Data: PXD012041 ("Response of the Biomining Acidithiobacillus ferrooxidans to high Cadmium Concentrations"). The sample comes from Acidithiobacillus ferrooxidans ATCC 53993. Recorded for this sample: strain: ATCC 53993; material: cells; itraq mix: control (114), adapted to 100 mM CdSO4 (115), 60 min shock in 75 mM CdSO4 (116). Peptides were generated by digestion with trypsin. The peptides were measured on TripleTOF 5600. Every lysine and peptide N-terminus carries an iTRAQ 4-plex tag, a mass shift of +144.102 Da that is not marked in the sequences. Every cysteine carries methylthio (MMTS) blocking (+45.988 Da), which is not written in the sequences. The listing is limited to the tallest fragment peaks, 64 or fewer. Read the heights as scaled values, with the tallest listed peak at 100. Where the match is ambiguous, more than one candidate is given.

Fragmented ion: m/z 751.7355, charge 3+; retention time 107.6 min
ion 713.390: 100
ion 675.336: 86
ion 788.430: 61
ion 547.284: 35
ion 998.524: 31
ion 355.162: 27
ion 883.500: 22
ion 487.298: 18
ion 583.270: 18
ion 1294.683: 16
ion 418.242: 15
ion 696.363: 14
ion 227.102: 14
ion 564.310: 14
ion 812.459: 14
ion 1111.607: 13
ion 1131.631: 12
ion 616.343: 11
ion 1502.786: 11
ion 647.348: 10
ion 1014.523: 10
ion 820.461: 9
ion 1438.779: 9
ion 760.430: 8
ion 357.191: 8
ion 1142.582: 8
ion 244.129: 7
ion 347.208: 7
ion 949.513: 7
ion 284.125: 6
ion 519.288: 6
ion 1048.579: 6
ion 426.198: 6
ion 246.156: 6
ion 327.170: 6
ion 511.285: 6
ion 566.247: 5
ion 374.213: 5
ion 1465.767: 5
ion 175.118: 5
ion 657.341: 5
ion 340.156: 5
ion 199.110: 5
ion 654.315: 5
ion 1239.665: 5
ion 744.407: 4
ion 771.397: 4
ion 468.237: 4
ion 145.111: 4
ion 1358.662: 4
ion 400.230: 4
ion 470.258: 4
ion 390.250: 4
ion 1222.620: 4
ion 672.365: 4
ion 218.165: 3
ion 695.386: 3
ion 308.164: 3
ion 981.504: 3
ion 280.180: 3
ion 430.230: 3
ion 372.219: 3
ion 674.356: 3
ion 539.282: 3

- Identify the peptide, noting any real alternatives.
  #1 TTAEQLPEQLDAVPEGAALR (0.99)

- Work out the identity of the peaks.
  145.111 -> cleaved tag; 175.118 -> y1; 218.165 -> a1; 227.102 -> int. PE; 246.156 -> b1; 284.125 -> int. PEG; 347.208 -> b2; 355.162 -> int. PEQ; 390.250 -> a3; 400.230 -> b3-18; 418.242 -> b3; 426.198 -> int. PEGAA; 487.298 -> y5; 519.288 -> a4; 539.282 -> int. PEGAAL; 547.284 -> b4; 583.270 -> int. PEQLD; 616.343 -> y6; 647.348 -> a5; 657.341 -> b5-18; 675.336 -> b5; 695.386 -> y7-18; 696.363 -> y7-17; 713.390 -> y7; 760.430 -> a6; 771.397 -> b6-17; 788.430 -> b6; 812.459 -> y8; 883.500 -> y9; 981.504 -> y10-17; 998.524 -> y10; 1014.523 -> b8; 1111.607 -> y11; 1142.582 -> b9; 1239.665 -> y12; 1465.767 -> y14

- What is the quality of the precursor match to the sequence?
  The m/z should be 751.7330 in theory, so the error is +3.4 ppm.